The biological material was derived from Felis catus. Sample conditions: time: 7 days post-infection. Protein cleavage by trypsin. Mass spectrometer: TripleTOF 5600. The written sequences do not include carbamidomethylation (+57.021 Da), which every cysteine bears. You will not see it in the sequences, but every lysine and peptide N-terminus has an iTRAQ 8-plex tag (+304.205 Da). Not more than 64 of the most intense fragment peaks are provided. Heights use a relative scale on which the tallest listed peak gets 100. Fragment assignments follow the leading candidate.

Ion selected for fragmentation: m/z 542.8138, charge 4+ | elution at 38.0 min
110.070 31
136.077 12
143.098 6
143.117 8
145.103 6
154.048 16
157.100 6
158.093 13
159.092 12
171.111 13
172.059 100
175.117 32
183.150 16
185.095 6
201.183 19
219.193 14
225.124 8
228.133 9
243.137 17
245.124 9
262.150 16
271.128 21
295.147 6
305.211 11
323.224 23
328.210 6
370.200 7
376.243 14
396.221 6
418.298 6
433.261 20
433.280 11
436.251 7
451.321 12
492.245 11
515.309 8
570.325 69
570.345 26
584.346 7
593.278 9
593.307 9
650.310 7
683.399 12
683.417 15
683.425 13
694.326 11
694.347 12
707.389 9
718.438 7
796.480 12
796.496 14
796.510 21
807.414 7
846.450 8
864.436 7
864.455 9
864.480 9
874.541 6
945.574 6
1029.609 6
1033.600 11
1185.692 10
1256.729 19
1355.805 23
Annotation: imm H 110.070; y1-NH3 158.093; y1 175.117; int(GLG) 228.133; y2-NH3 245.124; y2 262.150; cleaved tag 305.211; b1 376.243; int(PLQG) 396.221; b2 433.280; y4 492.245; b3 570.325; y5 593.278; b4 683.417; y6 694.347; b5 796.496; y7 807.414; y8 864.436
Hits:
1. AGHIIPLQGLGLTTTESR | 99%
Chemical formula: C88[13C]7H162N27[15N]O29
Theoretical neutral mass: 2167.2268 Da
Error: -0.3 ppm
Cleavages seen: 12 of 17
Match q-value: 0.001
Taxon: Felis catus
Measured neutral mass: 2167.226 Da
Residues whose order the peaks leave open: P6-L10, T15-E16